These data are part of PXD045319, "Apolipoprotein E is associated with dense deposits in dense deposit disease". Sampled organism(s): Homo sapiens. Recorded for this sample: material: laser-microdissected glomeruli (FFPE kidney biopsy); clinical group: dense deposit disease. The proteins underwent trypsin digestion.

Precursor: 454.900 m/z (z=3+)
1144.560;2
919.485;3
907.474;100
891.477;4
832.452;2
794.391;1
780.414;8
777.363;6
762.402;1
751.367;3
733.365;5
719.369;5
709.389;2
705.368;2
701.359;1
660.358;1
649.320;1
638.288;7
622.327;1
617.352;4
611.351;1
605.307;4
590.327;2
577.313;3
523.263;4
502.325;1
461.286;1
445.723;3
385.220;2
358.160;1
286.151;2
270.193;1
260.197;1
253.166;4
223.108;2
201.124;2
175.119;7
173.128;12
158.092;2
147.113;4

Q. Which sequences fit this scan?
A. SLENSLEETKGR
Match probability: 99%

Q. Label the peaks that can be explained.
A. a2 (173.128), y1 (175.119), y6 (719.369), y8 (919.485), y5 (590.327), b2 (201.124), y10-H2O (1144.560), y7 (832.452), y1-NH3 (158.092), y4 (461.286), y6-H2O (701.359)

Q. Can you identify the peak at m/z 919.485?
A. The peak at m/z 919.485 is the ion y8, which here means the last 8 residues (SLEETKGR), charge 1+.

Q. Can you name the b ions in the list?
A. b2.

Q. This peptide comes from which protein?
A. Keratin, type I cytoskeletal 14 (KRT14, P02533), residues 354 to 365 (not unique: other genes encoding it, 1).